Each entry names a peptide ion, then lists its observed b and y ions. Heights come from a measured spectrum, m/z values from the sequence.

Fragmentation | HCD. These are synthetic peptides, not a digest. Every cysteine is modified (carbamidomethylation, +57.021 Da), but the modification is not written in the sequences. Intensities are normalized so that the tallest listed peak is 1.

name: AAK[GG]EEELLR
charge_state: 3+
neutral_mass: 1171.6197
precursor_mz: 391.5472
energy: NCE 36
peakList:
  - [143.081, 0.11, "b2"]
  - [175.119, 1.00, "y1"]
  - [288.203, 0.33, "y2"]
  - [385.219, 0.09, "b3"]
  - [401.287, 0.33, "y3"]
  - [530.330, 0.27, "y4"]
  - [659.372, 0.24, "y5"]
  - [788.415, 0.30, "y6"]

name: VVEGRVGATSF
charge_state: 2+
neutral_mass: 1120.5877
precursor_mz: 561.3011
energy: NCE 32
peakList:
  - [166.086, 0.20, "y1"]
  - [199.144, 0.20, "b2"]
  - [253.118, 0.16, "y2"]
  - [541.309, 0.04, "b5"]
  - [640.378, 0.01, "b6"]
  - [697.399, 0.03, "b7"]
  - [737.394, 0.01, "y7"]
  - [768.436, 0.09, "b8"]
  - [794.416, 0.23, "y8"]
  - [869.484, 0.13, "b9"]
  - [923.458, 1.00, "y9"]
  - [956.516, 0.09, "b10"]
  - [1022.527, 0.17, "y10"]

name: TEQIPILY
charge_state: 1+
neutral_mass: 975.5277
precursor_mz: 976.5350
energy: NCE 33
peakList:
  - [182.081, 0.03, "y1"]
  - [231.098, 0.22, "b2"]
  - [295.165, 0.36, "y2"]
  - [359.156, 1.00, "b3"]
  - [408.249, 0.02, "y3"]
  - [472.240, 0.18, "b4"]
  - [505.302, 0.64, "y4"]
  - [569.293, 0.11, "b5"]
  - [618.386, 0.05, "y5"]
  - [682.377, 0.11, "b6"]

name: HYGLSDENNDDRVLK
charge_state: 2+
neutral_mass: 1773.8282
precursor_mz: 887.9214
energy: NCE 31
peakList:
  - [147.113, 0.03, "y1"]
  - [301.130, 1.00, "b2"]
  - [358.151, 0.13, "b3"]
  - [471.235, 0.19, "b4"]
  - [515.366, 0.23, "y4"]
  - [558.267, 0.03, "b5"]
  - [630.393, 0.26, "y5"]
  - [673.294, 0.16, "b6"]
  - [708.792, 0.06, "b12²⁺"]
  - [737.860, 0.10, "y13²⁺"]
  - [758.327, 0.10, "b13²⁺"]
  - [802.337, 0.03, "b7"]
  - [814.869, 0.29, "b14²⁺"]
  - [819.392, 0.45, "y14²⁺"]
  - [859.463, 0.03, "y7"]
  - [973.506, 0.13, "y8"]
  - [1102.549, 0.23, "y9"]
  - [1145.449, 0.13, "b10"]
  - [1217.576, 0.10, "y10"]
  - [1260.476, 0.06, "b11"]
  - [1304.608, 0.26, "y11"]
  - [1417.692, 0.10, "y12"]
  - [1474.713, 0.74, "y13"]
  - [1637.777, 0.19, "y14"]